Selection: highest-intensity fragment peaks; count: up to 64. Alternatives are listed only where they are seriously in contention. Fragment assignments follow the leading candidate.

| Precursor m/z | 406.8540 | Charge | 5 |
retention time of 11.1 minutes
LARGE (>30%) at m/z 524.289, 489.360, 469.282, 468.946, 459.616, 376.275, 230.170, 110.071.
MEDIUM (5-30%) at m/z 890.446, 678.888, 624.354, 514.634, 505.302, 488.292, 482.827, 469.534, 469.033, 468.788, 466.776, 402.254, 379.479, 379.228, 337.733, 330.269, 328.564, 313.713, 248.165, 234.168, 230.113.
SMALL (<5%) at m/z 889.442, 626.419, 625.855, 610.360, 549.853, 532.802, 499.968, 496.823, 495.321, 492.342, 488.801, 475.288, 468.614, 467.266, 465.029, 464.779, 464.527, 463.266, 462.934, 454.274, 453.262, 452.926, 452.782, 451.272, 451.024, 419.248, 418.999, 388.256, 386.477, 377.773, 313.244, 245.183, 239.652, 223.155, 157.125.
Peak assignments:
376.28	y1 +K[TMT6plex]
489.36	y2 +L
245.18	y2++
626.42	y3 +H
313.71	y3++
492.34	y4++ +K[TMT6plex]
328.56	y4+++
549.85	y5++ +D
337.73	b2++ +[TMT6plex]-SK[TMT6plex]
402.25	b3++ +E
466.78	b4++ +E
524.29	b5++ +D
468.95	b6+++ +K[TMT6plex]
514.63	b7+++ +H
495.32	internal K[TMT6plex]H
110.07	imm. H
230.17	intact tag
469.28	b6+++ M+1
Best candidate: [TMT6plex]-SK[TMT6plex]EEDK[TMT6plex]HLK[TMT6plex]
Conf.: 99%
Calculated mass: 2029.2343 Da; Precursor mass error: -0.3 ppm; Share of listed intensity explained: 68%; Protein's organism: Homo sapiens; Observed mass: 2029.234 Da; Order not fixed by the main ion series: S1-K2

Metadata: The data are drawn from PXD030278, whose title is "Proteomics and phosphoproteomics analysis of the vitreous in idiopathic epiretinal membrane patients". The sample analysed here came from Homo sapiens. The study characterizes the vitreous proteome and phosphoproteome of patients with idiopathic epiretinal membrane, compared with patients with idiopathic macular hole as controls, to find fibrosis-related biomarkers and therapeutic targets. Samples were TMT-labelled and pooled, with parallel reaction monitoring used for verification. Conditions of this sample: material: vitreous humor. Digestion protease: trypsin. The measurements used Orbitrap Exploris 480 as the mass spectrometer and HCD for fragmentation.